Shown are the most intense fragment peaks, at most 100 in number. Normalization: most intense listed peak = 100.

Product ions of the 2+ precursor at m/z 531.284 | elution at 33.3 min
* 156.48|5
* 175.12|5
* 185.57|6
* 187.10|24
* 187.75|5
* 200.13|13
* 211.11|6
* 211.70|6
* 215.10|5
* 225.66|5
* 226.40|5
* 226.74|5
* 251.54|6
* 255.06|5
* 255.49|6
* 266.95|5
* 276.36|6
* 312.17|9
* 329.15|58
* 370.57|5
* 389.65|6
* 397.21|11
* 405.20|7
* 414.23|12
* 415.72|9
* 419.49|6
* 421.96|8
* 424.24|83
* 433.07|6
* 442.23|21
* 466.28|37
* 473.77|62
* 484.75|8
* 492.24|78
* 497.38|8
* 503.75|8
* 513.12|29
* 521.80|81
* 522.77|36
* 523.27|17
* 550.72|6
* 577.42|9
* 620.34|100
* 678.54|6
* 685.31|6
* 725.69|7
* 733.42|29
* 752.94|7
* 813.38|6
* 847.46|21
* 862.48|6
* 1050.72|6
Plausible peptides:
1. DVNIKSTER [firm]
Mods: none
Formula: C43H76N14O17
Theoretical neutral mass: 1060.5513 Da
Intensity explained: 55%
Bond coverage: 6 of 8
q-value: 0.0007
Protein: Synaptosomal-associated protein 29 (SNAP29, O95721)
Organism: Homo sapiens
Peak identities: y1 175.12, b2 215.10, b3 329.15, y7-NH3²⁺ 415.72, y7²⁺ 424.24, b4 442.23, y8²⁺ 473.77, y4 492.24, parent-NH3²⁺ 522.77, y5 620.34, y6 733.42, y7 847.46

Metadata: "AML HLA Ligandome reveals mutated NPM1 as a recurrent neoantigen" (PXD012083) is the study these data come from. The sample was sourced from Homo sapiens. Conditions of this sample: material: peripheral blood mononuclear cells; clinical group: acute myeloid leukemia; extract: HLA-bound peptides (immunoprecipitation). Digestion protocol: none (no protease). Fragmentation used: CID.